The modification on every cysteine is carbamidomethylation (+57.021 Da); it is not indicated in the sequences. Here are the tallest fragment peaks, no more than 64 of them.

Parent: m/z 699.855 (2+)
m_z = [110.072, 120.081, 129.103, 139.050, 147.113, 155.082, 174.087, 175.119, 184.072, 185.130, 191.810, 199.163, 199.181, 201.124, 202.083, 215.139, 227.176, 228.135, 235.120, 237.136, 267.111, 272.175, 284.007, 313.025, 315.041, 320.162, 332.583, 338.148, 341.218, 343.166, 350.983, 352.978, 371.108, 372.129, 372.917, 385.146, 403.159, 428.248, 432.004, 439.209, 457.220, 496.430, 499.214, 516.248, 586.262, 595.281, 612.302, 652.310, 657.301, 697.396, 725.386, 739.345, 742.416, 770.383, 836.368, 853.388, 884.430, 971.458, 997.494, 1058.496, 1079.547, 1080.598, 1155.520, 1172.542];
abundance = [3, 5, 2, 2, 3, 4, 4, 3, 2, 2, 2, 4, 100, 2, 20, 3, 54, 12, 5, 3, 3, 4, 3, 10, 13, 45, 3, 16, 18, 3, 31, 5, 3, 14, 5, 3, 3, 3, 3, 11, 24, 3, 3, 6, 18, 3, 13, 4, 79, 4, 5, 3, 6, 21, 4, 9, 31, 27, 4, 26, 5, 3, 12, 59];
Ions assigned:
320.162	y3 +PGF
457.220	y4 +H
586.262	y5 +E
657.301	y6 +A
770.383	y7 +I
884.430	y8 +N
971.458	y9 +S
1058.496	y10 +S
1172.542	y11 +N
227.176	b2 +LL
341.218	b3 +N
428.248	b4 +S
742.416	b7 +SNI
1079.547	b10 +AEH
439.209	y4-H2O
1155.520	y11-NH3
612.302	b6-NH3
725.386	b7-NH3
199.181	a2
155.082	int. PG
174.087	int. NS-CO
184.072	int. NS-H2O
185.130	int. IA
202.083	int. NS
228.135	int. LN
235.120	int. HP
267.111	int. EH
338.148	int. AEH
403.159	int. NSSN
110.072	Imm-H
120.081	Imm-F
Best candidate: LLNSSNIAEHPGF, confident
Modified residues: none; Theoretical neutral mass: 1397.6939 Da; Cleavages seen: 9 of 12; Order not shown by the fragments: P11-F13

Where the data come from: This sample is of Homo sapiens origin. Ion dissociation was performed by HCD.